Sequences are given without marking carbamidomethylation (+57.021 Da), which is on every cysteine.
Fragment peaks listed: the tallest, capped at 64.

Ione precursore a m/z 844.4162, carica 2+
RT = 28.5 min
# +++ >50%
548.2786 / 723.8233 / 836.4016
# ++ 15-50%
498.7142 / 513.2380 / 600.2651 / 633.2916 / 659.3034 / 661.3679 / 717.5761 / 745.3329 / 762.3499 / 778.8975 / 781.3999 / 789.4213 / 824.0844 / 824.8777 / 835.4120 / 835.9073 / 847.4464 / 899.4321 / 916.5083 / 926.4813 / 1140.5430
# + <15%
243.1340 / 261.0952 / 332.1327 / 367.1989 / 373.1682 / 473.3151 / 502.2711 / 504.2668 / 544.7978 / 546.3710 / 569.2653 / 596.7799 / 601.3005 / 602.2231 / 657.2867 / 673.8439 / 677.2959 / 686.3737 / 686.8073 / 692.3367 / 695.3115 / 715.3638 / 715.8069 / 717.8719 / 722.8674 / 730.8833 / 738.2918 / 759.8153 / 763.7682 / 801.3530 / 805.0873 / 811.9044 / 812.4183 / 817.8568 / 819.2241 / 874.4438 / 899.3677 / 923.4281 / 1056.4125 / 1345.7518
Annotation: 548.2786 -> y4 | 661.3679 -> y5 +L | 789.4213 -> y6 +Q | 926.4813 -> y7 +H | 659.3034 -> y10++ +MME | 723.8233 -> y11++ +E | 502.2711 -> b4 | 762.3499 -> b6 +ME | 1140.5430 -> b9 +HQL | 745.3329 -> b6-NH3 | 373.1682 -> b6-NH3++ | 835.4120 -> p-H2O++ | 835.9073 -> p-NH3++ | 836.4016 -> p-NH3++ isotope
Interpretation: KIEMMEHQLPFER [confident, 99%]
Modified residues: none
Elemental formula: C74H118N20O21S2
Calculated monoisotopic mass: 1686.8222 Da
Explained intensity: 44%
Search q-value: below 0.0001
Observed mass: 1686.818 Da
Order not fixed by the main ion series: K1-I2, M5-E6, P10-R13

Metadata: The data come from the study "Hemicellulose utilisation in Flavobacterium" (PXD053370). In terms of species, the sample is from Flavobacterium sp. F52. Sample conditions: strain: DSM2064 (UW101); material: whole cells; medium: minimal A medium with glucose. Cleaved with trypsin. Mass spectrometer used: Orbitrap Fusion.